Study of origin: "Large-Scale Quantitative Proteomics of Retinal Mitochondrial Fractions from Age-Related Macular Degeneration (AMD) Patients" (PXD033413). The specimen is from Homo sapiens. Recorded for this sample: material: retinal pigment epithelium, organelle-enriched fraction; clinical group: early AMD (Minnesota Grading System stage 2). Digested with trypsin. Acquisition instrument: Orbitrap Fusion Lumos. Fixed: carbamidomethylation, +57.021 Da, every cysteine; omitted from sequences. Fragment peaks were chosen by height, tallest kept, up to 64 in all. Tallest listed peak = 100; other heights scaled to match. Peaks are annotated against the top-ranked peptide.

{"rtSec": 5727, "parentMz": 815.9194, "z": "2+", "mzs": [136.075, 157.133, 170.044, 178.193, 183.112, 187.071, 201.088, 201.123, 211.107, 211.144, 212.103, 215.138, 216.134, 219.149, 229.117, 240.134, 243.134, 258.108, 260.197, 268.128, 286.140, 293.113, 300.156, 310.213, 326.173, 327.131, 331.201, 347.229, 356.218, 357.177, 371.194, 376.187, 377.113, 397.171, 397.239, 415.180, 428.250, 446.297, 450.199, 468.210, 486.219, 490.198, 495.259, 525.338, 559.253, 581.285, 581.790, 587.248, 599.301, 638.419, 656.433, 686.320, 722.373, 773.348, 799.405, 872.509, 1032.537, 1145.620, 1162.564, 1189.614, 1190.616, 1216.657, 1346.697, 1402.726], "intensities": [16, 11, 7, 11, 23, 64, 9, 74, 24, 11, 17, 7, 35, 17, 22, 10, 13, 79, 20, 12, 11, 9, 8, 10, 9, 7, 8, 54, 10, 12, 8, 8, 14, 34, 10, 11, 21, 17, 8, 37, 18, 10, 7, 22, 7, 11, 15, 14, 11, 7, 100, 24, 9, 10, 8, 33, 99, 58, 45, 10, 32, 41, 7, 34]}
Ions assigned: 260.197 -> y2 | 347.229 -> y3 | 446.297 -> y4 | 656.433 -> y6 | 872.509 -> y8 | 1032.537 -> y9 | 1145.620 -> y10 | 1216.657 -> y11 | 1402.726 -> y13 | 229.117 -> b2 | 286.140 -> b3 | 415.180 -> b4 | 486.219 -> b5 | 599.301 -> b6 | 638.419 -> y6-H2O | 211.107 -> b2-H2O | 268.128 -> b3-H2O | 397.171 -> b4-H2O | 468.210 -> b5-H2O | 581.285 -> b6-H2O | 201.123 -> a2 | 187.071 -> int. GE | 201.088 -> int. EA | 211.144 -> int. PL | 216.134 -> int. SK | 258.108 -> int. GEA | 310.213 -> int. PLV | 326.173 -> int. DPL | 357.177 -> int. VGEA | 371.194 -> int. GEAI | 377.113 -> int. CTD | 490.198 -> int. ICTD | 525.338 -> int. PLVSK
Sequence: EVGEAICTDPLVSKI
Estimated confidence: 99%
Formula: C70H119N17O25S | Theoretical neutral mass: 1629.8284 Da | Mass error: -2.5 ppm | Explained intensity: 71% | Bond coverage: 10 of 14 | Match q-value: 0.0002 | Taxon: Homo sapiens | Neutral mass: 1629.824 Da | Termini: one end was not made by the enzyme